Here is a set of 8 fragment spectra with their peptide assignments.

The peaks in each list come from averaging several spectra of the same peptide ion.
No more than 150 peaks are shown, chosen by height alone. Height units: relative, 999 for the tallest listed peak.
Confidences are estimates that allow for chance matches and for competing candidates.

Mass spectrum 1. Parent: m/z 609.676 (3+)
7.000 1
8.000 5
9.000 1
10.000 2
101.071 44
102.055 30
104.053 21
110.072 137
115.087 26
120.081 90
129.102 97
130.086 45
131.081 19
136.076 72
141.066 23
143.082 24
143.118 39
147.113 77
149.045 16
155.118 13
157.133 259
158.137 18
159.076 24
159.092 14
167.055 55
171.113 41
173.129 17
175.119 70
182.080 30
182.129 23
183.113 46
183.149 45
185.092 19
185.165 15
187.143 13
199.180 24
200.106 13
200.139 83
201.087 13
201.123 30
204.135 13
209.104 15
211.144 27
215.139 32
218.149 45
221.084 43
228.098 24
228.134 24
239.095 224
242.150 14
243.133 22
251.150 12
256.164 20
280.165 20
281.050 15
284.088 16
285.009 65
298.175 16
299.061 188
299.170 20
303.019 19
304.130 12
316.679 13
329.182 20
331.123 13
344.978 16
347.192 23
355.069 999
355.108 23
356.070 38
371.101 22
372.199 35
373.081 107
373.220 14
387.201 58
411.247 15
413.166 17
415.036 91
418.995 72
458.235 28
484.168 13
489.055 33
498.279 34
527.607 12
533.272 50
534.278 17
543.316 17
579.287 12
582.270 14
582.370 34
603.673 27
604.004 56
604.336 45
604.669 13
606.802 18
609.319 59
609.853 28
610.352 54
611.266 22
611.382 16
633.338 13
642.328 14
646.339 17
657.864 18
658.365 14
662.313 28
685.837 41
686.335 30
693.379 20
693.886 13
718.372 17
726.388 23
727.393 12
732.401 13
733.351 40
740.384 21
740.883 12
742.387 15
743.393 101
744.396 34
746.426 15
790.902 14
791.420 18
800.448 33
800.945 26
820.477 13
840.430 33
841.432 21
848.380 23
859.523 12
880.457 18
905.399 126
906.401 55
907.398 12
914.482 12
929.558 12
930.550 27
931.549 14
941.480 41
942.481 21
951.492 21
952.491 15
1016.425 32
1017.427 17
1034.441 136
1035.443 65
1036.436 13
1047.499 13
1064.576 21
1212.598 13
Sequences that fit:
1) QVTLAHLIAHPGEELAK: 99%
Calculated monoisotopic mass: 1826.0050 Da; Intensity explained: 21%
Peak identities: y1 at 147.113, y2 at 218.149, y6 at 646.339, y7 at 743.393, y7^2+ at 372.199, y8 at 880.457, y9 at 951.492, y10 at 1064.576, y12^2+ at 657.864, y13^2+ at 693.379, y15^2+ at 800.448, b2 at 228.134, b3 at 329.182, y1-H2O at 129.102, y1-NH3 at 130.086, y2-NH3 at 201.123, b6-NH3 at 633.338, b6-H2O^2+ at 316.679, b7-NH3 at 746.426, b7-H2O^2+ at 373.220, b9-H2O at 929.558, b9-NH3 at 930.550, b14-NH3^2+ at 740.384, a1 at 101.071, a2 at 200.139, precursor-H2O^3+ at 603.673, precursor-NH3^3+ at 604.004, immonium E at 102.055, immonium H at 110.072, precursor-NH3^3+ 13C at 604.336, precursor-NH3^3+ 13C2 at 604.669, y12^2+ 13C at 658.365, y13^2+ 13C at 693.886, b14-NH3^2+ 13C at 740.883, y7 13C at 744.396, y15^2+ 13C at 800.945, b9-NH3 13C at 931.549, y9 13C at 952.491

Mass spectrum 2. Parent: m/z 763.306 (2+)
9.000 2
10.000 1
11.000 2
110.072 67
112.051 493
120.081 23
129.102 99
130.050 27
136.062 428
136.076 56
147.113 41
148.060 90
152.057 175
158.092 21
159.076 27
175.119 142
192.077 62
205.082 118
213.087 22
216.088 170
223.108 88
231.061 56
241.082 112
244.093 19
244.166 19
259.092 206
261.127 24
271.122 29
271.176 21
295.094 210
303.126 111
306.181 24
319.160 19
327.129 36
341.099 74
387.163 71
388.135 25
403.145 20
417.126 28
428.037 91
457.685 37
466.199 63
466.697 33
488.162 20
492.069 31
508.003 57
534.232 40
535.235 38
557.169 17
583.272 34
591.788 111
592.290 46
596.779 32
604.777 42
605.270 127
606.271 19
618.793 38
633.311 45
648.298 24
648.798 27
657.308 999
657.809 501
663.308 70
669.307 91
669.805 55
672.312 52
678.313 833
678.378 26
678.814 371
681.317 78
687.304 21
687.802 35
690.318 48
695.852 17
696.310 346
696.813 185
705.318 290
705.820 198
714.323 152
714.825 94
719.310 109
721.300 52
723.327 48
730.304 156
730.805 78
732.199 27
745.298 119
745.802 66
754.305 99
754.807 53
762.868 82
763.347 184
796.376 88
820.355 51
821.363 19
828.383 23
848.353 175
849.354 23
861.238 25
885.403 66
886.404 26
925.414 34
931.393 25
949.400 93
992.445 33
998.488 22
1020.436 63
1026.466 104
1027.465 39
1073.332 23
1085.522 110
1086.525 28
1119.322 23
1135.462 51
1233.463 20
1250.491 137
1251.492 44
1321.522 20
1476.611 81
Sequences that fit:
1) RDDFANETADDADA: 90%
Calculated monoisotopic mass: 1524.5965 Da; Intensity explained: 14%
Peak identities: y2 at 205.082, b3 at 387.163, b4 at 534.232, b5 at 605.270, b6 at 719.310, b7 at 848.353, b8 at 949.400, b9 at 1020.436, b10 at 1135.462, b11 at 1250.491, b12 at 1321.522, y5-H2O at 488.162, b8-H2O at 931.393, b8-H2O^2+ at 466.199, b11-NH3 at 1233.463, a7 at 820.355, a9 at 992.445, precursor-H2O^2+ at 754.305, immonium F at 120.081, b8-H2O^2+ 13C at 466.697, b5 13C at 606.271, precursor-H2O^2+ 13C at 754.807, a7 13C at 821.363, b7 13C at 849.354, b11 13C at 1251.492

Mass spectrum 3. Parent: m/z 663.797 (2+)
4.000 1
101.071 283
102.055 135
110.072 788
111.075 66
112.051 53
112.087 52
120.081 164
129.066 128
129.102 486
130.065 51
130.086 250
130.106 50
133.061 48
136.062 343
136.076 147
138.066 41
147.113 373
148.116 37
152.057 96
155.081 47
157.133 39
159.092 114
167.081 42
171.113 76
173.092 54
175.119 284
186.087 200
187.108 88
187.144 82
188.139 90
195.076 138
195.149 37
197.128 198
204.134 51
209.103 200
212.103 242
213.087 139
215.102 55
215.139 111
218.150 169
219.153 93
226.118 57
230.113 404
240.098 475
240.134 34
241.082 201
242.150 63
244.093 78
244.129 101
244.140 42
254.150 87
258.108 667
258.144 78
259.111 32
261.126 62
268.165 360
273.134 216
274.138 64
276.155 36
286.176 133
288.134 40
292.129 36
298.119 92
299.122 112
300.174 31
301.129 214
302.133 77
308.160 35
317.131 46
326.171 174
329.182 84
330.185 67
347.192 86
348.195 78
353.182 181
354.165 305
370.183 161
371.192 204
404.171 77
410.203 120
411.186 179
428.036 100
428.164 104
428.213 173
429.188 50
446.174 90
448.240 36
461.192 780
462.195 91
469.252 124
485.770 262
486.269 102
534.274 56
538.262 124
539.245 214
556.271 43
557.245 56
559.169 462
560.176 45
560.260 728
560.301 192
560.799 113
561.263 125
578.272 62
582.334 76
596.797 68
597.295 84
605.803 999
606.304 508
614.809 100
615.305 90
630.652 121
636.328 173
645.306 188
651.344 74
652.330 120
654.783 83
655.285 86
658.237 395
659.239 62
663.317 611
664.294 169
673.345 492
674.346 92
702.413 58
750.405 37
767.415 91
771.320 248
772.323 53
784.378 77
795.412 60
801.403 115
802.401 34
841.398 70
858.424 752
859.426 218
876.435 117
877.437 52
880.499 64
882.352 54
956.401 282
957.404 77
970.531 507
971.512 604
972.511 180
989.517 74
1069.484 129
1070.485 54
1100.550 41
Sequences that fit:
1) QEIGQIVGC[+57.0215]S[+79.9663]R: 99%
Calculated monoisotopic mass: 1325.5799 Da; Intensity explained: 46%
Peak identities: y1 at 175.119, y4 at 559.169, y5 at 658.237, y6 at 771.320, y8 at 956.401, y9 at 1069.484, b2 at 258.108, b3 at 371.192, b4 at 428.213, b5 at 556.271, y2-H3PO4 at 244.140, y3-H3PO4 at 404.171, y4-H3PO4 at 461.192, y5-H3PO4 at 560.260, y6-H3PO4 at 673.345, y7-H3PO4 at 801.403, y7-NH3 at 882.352, y8-H3PO4 at 858.424, y9-H3PO4 at 971.512, y10-H3PO4 at 1100.550, b2-H2O at 240.098, b2-NH3 at 241.082, b3-H2O at 353.182, b3-NH3 at 354.165, b4-H2O at 410.203, b4-NH3 at 411.186, b5-H2O at 538.262, b5-NH3 at 539.245, b6-H2O at 651.344, b6-NH3 at 652.330, a1 at 101.071, a2 at 230.113, precursor-H3PO4^2+ at 614.809, precursor-NH3^2+ at 655.285, int. IG at 171.113, int. GQ at 186.087, int. QI at 242.150, int. VGC[+57.0215] at 317.131, immonium E at 102.055, immonium R-NH3 at 112.087, b2 13C at 259.111, y4-H3PO4 13C at 462.195, y4 13C at 560.176, y5-H3PO4 13C at 561.263, precursor-H3PO4^2+ 13C at 615.305, y5 13C at 659.239, y6-H3PO4 13C at 674.346, y6 13C at 772.323, y7-H3PO4 13C at 802.401, y8-H3PO4 13C at 859.426, y8 13C at 957.404, y9-H3PO4 13C at 972.511, y9 13C at 1070.485

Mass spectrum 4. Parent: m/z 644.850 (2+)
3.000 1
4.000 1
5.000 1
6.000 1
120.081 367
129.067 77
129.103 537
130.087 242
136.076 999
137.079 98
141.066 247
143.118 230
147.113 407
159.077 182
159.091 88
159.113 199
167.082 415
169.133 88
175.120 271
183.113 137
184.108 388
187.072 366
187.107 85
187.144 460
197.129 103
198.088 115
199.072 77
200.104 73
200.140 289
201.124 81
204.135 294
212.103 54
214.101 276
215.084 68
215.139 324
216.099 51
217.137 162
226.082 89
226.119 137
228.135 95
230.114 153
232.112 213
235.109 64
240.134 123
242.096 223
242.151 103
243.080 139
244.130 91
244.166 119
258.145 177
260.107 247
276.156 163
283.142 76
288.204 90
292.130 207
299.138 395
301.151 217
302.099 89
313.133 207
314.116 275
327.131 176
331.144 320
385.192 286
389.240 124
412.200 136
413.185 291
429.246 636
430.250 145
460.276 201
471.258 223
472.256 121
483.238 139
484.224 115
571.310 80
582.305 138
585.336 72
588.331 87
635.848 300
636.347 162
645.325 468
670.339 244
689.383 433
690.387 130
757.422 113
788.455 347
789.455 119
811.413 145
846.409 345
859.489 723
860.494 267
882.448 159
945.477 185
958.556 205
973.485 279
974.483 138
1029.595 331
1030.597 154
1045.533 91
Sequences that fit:
1) QMAVAVTQAIEK: 99%
Calculated monoisotopic mass: 1287.6857 Da; Intensity explained: 41%
Peak identities: y1 at 147.113, y2 at 276.156, y3 at 389.240, y4 at 460.276, y5 at 588.331, y6 at 689.383, y7 at 788.455, y8 at 859.489, y9 at 958.556, y10 at 1029.595, b2 at 260.107, b3 at 331.144, y1-H2O at 129.103, y1-NH3 at 130.087, y2-H2O at 258.145, y5-NH3 at 571.310, b2-H2O at 242.096, b2-NH3 at 243.080, b3-H2O at 313.133, b3-NH3 at 314.116, b4-H2O at 412.200, b4-NH3 at 413.185, b5-H2O at 483.238, b5-NH3 at 484.224, b6-H2O at 582.305, b8-H2O at 811.413, b9-H2O at 882.448, a2 at 232.112, precursor-H2O^2+ at 635.848, int. AVA at 242.151, int. TQA-H2O at 283.142, int. TQA at 301.151, precursor-H2O^2+ 13C at 636.347, y6 13C at 690.387, y7 13C at 789.455, y8 13C at 860.494, y10 13C at 1030.597

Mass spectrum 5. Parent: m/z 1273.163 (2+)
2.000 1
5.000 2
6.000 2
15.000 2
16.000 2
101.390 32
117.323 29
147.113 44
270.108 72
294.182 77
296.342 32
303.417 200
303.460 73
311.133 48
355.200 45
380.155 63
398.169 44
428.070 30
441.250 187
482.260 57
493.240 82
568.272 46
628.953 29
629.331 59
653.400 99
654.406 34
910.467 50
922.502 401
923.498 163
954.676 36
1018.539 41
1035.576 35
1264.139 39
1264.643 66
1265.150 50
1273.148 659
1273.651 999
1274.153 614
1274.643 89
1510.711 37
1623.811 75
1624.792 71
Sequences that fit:
1) Q[-17.0265]QASIGTQIDKDELLPGDLVFFK: 90%
Calculated monoisotopic mass: 2544.3112 Da; Intensity explained: 89%
Peak identities: y1 at 147.113, y2 at 294.182, y3 at 441.250, y5 at 653.400, y8 at 922.502, y9 at 1035.576, b3 at 311.133, b4 at 398.169, b6 at 568.272, b9 at 910.467, b14 at 1510.711, b15 at 1623.811, y9-NH3 at 1018.539, b4-H2O at 380.155, b5-H2O at 493.240, precursor-H2O^2+ at 1264.139, precursor-NH3^2+ at 1264.643, precursor^2+ at 1273.148, int. PGD at 270.108, int. PGDLV at 482.260, int. PGDLVF at 629.331, y5 13C at 654.406, y8 13C at 923.498, precursor-NH3^2+ 13C at 1265.150, precursor^2+ 13C at 1273.651, precursor^2+ 13C2 at 1274.153, precursor^2+ 13C3 at 1274.643, b15 13C at 1624.792

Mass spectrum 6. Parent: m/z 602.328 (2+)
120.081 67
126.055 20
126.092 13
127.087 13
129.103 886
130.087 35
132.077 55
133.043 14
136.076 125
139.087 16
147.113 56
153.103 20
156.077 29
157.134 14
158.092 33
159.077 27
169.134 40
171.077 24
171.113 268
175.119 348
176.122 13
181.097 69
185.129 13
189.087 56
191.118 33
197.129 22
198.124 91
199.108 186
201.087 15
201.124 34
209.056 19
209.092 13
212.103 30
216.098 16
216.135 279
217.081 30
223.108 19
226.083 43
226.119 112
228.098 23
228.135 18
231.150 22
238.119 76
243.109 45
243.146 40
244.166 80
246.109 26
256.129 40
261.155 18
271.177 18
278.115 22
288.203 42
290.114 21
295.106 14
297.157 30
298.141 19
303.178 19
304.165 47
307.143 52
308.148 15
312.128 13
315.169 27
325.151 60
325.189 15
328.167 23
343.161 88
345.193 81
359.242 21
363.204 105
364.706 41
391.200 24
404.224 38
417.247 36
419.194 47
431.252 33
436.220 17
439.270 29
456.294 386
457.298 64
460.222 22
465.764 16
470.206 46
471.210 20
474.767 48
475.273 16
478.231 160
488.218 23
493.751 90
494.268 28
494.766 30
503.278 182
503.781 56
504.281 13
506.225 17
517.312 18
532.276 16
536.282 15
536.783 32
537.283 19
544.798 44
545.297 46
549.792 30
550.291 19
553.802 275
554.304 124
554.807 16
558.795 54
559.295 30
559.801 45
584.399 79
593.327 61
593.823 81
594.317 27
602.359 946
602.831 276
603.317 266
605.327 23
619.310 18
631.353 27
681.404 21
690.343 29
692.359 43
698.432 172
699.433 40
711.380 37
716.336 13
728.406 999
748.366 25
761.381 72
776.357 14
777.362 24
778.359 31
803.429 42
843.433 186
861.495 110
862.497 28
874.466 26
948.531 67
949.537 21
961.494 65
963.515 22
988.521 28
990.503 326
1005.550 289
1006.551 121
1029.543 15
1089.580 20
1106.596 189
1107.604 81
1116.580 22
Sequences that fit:
1) PTGSYNKPALR: 99%
Calculated monoisotopic mass: 1202.6408 Da; Intensity explained: 40%
Peak identities: y1 at 175.119, y2 at 288.203, y3 at 359.242, y4 at 456.294, y6 at 698.432, y7 at 861.495, y7^2+ at 431.252, y8 at 948.531, y8^2+ at 474.767, y9 at 1005.550, y9^2+ at 503.278, y10 at 1106.596, y10^2+ at 553.802, b2 at 199.108, b3 at 256.129, b4 at 343.161, b5 at 506.225, b7 at 748.366, b10 at 1029.543, y1-NH3 at 158.092, y2-NH3 at 271.177, y4-NH3 at 439.270, y6-NH3 at 681.404, y8-H2O^2+ at 465.764, y9-NH3 at 988.521, y9-H2O^2+ at 494.268, y9-NH3^2+ at 494.766, y10-NH3 at 1089.580, y10-H2O^2+ at 544.798, b2-H2O at 181.097, b3-H2O at 238.119, b4-H2O at 325.151, b5-H2O at 488.218, a2 at 171.113, a3 at 228.135, a4 at 315.169, a5 at 478.231, precursor-H2O^2+ at 593.327, int. AL-CO at 157.134, int. TG at 159.077, int. AL at 185.129, int. TGS-H2O at 228.098, int. NK at 243.146, int. TGS at 246.109, int. YN at 278.115, immonium Y at 136.076, y1 13C at 176.122, y4 13C at 457.298, y8^2+ 13C at 475.273, y9^2+ 13C at 503.781, y9^2+ 13C2 at 504.281, y10-H2O^2+ 13C at 545.297, y10^2+ 13C at 554.304, y10^2+ 13C2 at 554.807, precursor-H2O^2+ 13C at 593.823, precursor-H2O^2+ 13C2 at 594.317, y6 13C at 699.433, y7 13C at 862.497, y8 13C at 949.537, y9 13C at 1006.551, y10 13C at 1107.604

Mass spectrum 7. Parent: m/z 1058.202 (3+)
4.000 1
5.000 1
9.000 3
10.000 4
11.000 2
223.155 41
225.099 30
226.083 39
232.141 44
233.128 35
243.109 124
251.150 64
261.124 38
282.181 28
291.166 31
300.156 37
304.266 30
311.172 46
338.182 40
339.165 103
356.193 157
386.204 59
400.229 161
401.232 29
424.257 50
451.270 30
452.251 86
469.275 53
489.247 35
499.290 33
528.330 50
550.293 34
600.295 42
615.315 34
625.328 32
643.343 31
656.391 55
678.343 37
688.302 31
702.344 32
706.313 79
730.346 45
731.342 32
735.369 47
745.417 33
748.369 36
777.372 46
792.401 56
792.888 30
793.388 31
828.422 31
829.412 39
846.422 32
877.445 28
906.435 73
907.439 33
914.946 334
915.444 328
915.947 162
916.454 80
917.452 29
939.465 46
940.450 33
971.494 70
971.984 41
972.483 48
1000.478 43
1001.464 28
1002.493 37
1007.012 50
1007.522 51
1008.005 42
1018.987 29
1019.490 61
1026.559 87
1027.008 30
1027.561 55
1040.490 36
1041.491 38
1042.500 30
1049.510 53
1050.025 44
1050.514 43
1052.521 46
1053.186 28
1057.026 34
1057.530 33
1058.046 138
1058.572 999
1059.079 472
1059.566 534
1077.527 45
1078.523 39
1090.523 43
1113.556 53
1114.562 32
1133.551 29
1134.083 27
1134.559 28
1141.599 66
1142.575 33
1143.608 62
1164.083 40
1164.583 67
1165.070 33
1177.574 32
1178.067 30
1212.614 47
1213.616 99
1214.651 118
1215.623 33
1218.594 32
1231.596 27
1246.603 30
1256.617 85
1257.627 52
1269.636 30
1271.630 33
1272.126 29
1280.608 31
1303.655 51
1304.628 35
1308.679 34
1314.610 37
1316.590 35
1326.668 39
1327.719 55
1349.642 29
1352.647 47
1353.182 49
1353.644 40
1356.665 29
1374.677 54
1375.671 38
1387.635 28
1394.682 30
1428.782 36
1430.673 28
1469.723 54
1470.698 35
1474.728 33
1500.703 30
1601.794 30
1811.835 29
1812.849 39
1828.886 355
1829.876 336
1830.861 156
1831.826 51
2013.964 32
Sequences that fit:
1) QNLLYDVSQVAIPFDNVDDEQIQKPQR: 99%
Calculated monoisotopic mass: 3171.5837 Da; Intensity explained: 45%
Peak identities: y3 at 400.229, y4 at 528.330, y5 at 656.391, y8 at 1026.559, y9 at 1141.599, y10 at 1256.617, y11^2+ at 678.343, y12 at 1469.723, y12^2+ at 735.369, y13^2+ at 792.888, y15 at 1828.886, y15^2+ at 914.946, y16^2+ at 971.494, y17^2+ at 1007.012, y20^2+ at 1164.083, y21^2+ at 1213.616, y23^2+ at 1352.647, b2 at 243.109, b3 at 356.193, b4 at 469.275, b7 at 846.422, y15-NH3 at 1811.835, y15-NH3^2+ at 906.435, b2-H2O at 225.099, b2-NH3 at 226.083, b3-H2O at 338.182, b3-NH3 at 339.165, b4-H2O at 451.270, b4-NH3 at 452.251, b5-NH3 at 615.315, b6-NH3 at 730.346, b7-H2O at 828.422, b7-NH3 at 829.412, b10-H2O at 1142.575, b12-NH3 at 1327.719, b18-H2O at 2013.964, precursor-NH3^3+ at 1052.521, int. AIP at 282.181, int. SQVA at 386.204, int. PFDNVD at 688.302, y3 13C at 401.232, b6-NH3 13C at 731.342, y13^2+ 13C at 793.388, y15^2+ 13C at 915.444, y15^2+ 13C2 at 915.947, y15^2+ 13C3 at 916.454, y16^2+ 13C at 971.984, y16^2+ 13C2 at 972.483, y17^2+ 13C at 1007.522, y8 13C at 1027.561, y20^2+ 13C at 1164.583, y20^2+ 13C2 at 1165.070, y10 13C at 1257.627, y15-NH3 13C at 1812.849, y15 13C at 1829.876, y15 13C2 at 1830.861

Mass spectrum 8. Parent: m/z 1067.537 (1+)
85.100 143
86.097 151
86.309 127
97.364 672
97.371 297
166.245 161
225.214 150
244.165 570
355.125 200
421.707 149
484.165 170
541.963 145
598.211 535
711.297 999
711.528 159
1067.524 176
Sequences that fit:
1) Q[-17.0265]NEENLLPK: 99%
Calculated monoisotopic mass: 1066.5295 Da; Intensity explained: 58%
Peak identities: y2 at 244.165, b3 at 355.125, b4 at 484.165, b5 at 598.211, b6 at 711.297, precursor at 1067.524, immonium L/I at 86.097

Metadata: Species sampled: Escherichia coli. Fragmented using HCD.